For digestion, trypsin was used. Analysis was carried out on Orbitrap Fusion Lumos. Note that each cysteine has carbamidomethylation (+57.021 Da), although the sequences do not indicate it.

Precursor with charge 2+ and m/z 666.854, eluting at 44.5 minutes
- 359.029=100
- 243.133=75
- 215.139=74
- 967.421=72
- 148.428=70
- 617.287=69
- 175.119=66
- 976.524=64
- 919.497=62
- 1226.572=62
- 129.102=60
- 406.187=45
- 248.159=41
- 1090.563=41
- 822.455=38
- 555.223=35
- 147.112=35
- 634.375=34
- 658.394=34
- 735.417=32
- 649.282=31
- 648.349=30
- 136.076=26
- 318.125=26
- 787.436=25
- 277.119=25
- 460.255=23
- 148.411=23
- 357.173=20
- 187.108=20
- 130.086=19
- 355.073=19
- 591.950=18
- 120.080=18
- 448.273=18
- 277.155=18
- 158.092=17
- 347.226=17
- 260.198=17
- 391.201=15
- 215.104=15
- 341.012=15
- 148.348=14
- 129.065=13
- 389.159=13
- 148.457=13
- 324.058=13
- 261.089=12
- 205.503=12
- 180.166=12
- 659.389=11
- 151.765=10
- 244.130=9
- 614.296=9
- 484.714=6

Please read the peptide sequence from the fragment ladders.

The precursor has m/z 666.854 and charge 2+, which gives a neutral mass of 1331.693 Da.

y ladder as read from the C-terminus, with water plus a proton (19.018) as the base:
y1 147.112: +128.094 = K
y2 248.159: +101.047 = T
y3 347.226: +99.067 = V
y4 448.273: +101.047 = T
y6 634.375: +186.102 = a gap (could be S + V, in either order)
y7 735.417: +101.042 = T
y8 822.455: +87.038 = S
y9 919.497: +97.042 = P
y10 976.524: +57.027 = G
y11 1090.563: +114.039 = N
Delta (MH+ - last y): 242.14 = a gap (could be E + L/I, or K + N, in either order)

The b series is read from the N-terminus and starts from a proton (1.007):
b2 243.133: +242.126 = a gap (could be E + L/I, or K + N, in either order)
b3 357.173: +114.040 = N

These singly charged ions give only part of the sequence: [gap 242.126]NGPST[gap 186.102]TVTK.

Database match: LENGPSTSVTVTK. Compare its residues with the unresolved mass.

242.126 = LE (calculated 242.127)
186.102 = SV (calculated 186.100)
Its calculated mass is 1331.693 Da, and the precursor gives 1331.693.

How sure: almost certain
Annotation: y1-H2O = 129.102, y1-NH3 = 130.086, y1 = 147.112, a2 = 215.139, b2 = 243.133, y2 = 248.159, y3 = 347.226, b3 = 357.173, y4 = 448.273, y9^2+ = 460.255, y6 = 634.375, y7 = 735.417, y8 = 822.455, y9 = 919.497, y10 = 976.524, y11 = 1090.563